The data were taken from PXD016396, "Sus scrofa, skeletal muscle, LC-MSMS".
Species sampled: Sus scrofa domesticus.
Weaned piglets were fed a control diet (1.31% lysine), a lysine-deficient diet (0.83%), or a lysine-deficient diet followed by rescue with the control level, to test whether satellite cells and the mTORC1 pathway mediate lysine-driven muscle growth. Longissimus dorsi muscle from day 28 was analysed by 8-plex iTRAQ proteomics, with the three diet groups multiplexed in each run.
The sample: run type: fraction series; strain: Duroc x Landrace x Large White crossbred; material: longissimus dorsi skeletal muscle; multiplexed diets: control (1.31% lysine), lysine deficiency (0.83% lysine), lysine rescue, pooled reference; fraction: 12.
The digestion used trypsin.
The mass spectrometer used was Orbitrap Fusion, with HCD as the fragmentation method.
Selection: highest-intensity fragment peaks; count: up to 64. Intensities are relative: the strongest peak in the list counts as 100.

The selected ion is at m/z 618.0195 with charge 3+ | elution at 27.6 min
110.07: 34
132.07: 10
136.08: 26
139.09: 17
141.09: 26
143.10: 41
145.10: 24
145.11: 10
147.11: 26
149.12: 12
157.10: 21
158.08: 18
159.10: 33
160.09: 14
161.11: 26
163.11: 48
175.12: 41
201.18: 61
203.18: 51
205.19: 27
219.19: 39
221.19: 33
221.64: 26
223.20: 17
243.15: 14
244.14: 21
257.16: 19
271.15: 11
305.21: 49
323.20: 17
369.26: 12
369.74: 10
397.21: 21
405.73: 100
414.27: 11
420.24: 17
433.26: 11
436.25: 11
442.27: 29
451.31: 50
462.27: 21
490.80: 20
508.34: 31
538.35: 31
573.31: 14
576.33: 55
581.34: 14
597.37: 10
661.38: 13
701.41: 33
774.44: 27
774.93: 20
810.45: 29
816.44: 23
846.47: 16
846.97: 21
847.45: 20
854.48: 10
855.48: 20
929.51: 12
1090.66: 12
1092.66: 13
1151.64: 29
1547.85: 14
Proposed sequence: (itraq8)-HRPDLIDYSK(itraq8), probability 0.99
Modifications: an iTRAQ 8-plex tag on the N-terminus and an iTRAQ 8-plex tag on K10 | Chemical formula: C69[13C]14H134N22[15N]2O23 | Calculated monoisotopic mass: 1851.0464 Da | Share of listed intensity explained: 34% | Bond coverage: 7 of 9 | From protein: Actinin alpha 2 (ACTN2, A0A8D1QD64) | Protein positions: 193-202 | Neutral mass: 1851.037 Da | Order taken from the database: R2-D4
What each peak is: 110.07 imm. H, 136.08 imm. Y, 221.64 b1++, 397.21 b4-NH3++, 405.73 b4++, 414.27 a1, 442.27 b1, 451.31 y1, 462.27 b5++, 538.35 y2, 576.33 b7++, 581.34 b2-NH3, 701.41 y3, 810.45 b4, 816.44 y4, 929.51 y5, 1151.64 b7